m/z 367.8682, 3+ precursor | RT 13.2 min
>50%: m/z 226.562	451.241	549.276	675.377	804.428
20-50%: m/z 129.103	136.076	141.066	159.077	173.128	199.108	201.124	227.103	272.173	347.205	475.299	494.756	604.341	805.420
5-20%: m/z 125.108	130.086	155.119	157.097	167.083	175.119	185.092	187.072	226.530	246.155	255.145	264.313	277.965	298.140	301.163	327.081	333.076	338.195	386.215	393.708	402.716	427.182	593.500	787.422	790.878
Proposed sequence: LSPEAEKTAR
Estimated probability: 99%
Alternatives: none
Matched intensity: 57%; Bond coverage: 9 of 9; Precursor neutral mass: 1100.583 Da; Peptide ends: one end was not made by the enzyme
Marked peaks: y1 +R 175.119, y2 +A 246.155, y3 +T 347.205, y4 +K 475.299, y5 +E 604.341, y6 +A 675.377, y6 2+ 338.195, y7 +E 804.428, y7 2+ 402.716, y8 2+ +P 451.241, y8 3+ 301.163, y9 2+ +S 494.756, b2 +LS 201.124, y7-H2O 2+ 393.708, a2 173.128, int. SP-CO 157.097, int. SP-H2O 167.083, int. SP 185.092, int. PE-CO 199.108, int. PE 227.103, int. PEA 298.140, int. PEAE 427.182

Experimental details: The sample: organism: Fervidobacterium sp; strain: DSM 21710; genome: CP126500. Protease: trypsin. MS used: Orbitrap Exploris 480.